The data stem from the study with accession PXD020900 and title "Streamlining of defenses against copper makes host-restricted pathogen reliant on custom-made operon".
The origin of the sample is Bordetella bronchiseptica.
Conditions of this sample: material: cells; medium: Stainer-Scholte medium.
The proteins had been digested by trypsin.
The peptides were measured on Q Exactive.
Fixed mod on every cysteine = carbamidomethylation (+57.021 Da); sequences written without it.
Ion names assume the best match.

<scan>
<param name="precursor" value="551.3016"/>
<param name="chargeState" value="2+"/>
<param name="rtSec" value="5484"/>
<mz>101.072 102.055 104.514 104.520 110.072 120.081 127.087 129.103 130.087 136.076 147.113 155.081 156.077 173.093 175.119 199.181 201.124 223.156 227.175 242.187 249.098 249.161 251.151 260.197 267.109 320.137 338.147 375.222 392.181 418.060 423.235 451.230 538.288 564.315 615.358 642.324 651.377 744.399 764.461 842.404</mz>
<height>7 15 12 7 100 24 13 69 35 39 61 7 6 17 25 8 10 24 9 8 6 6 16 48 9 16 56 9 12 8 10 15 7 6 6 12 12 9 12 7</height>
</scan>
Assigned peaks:
- 147.113: y(1) +K
- 260.197: y(2) +L
- 375.222: y(3) +D
- 538.288: y(4) +Y
- 651.377: y(5) +L
- 764.461: y(6) +I
- 338.147: b(3) +AEH
- 451.230: b(4) +I
- 564.315: b(5) +L
- 842.404: b(7) +YD
- 129.103: y(1)-H2O
- 130.087: y(1)-NH3
- 242.187: y(2)-H2O
- 320.137: b(3)-H2O
- 173.093: a(2)
- 423.235: a(4)
- 199.181: internal-IL-CO
- 223.156: internal-HI-CO
- 227.175: internal-IL
- 249.098: internal-EH-H2O
- 251.151: internal-HI
- 267.109: internal-EH
- 392.181: internal-LYD
- 102.055: imm(E)
- 110.072: imm(H)
- 136.076: imm(Y)
Putative peptide: AEHILYDLK, probability 99%
Monoisotopic mass: 1100.5866 Da
Bond coverage: 6 of 8
Protein's organism: Bordetella bronchiseptica